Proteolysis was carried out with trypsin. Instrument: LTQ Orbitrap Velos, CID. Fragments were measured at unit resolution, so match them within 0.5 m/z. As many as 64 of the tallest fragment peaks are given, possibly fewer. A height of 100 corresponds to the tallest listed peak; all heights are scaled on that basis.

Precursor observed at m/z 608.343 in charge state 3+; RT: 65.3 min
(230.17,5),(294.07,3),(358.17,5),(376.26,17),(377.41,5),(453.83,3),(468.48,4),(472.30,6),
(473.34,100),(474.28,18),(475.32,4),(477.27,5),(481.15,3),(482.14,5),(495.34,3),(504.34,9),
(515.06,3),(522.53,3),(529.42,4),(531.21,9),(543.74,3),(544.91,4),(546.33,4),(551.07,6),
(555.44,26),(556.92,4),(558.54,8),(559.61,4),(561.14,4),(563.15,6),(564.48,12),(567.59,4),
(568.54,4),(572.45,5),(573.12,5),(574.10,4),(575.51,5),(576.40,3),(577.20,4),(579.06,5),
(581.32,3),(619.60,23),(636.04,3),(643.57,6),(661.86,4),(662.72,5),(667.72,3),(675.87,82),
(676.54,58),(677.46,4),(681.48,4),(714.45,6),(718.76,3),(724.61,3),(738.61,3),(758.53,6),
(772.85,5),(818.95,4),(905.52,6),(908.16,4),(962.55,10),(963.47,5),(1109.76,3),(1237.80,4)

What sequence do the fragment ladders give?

For the precursor at m/z 608.343 in charge state 3+, the neutral mass is 1822.007 Da.

y ladder from the C-terminus, baseline water + proton = 19.018:
y1 376.26: +357.24 = K(+229.16)
y2 473.34: +97.08 = P
y4 714.45: +241.11 = a mass that would fit L/I + Q
MH+ - last y ion: 1108.56 = a gap of unknown composition

b series read N-terminus first; origin at a proton (1.007):
b(n) 643.57: +642.56 = a gap of unknown composition
b(n) 758.53: +114.96 = D
b(n) 905.52: +146.99 = F
b(n) 962.55: +57.03 = G
b(n) 1109.76: +147.21 = F
b(n) 1237.80: +128.04 = Q
Remaining mass between the last b ion and MH+ - H2O: 567.20 = a gap of unknown composition

b 1237.80 plus y 473.34 differs from the neutral mass plus two protons by 112.88 = L/I

Together the steps give [642.56 Da]DFGFQLPK(+229.16), with each open stretch written as its mass. I and L are not distinguished.

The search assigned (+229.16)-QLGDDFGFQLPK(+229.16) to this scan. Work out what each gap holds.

642.56: (+229.16)-QLGD, 642.354 by calculation
Total: 1822.003 Da calculated, 1822.007 Da from the precursor.

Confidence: secure, 99%
Peaks accounted for: 376.26: y1+, 377.41: y1+ iso1, 473.34: y2+, 474.28: y2+ iso1, 555.44: b8++, 619.60: b9++, 643.57: b4+, 675.87: b10++, 714.45: y4+, 758.53: b5+, 905.52: b6+, 962.55: b7+, 963.47: b7+ iso1, 1109.76: b8+, 1237.80: b9+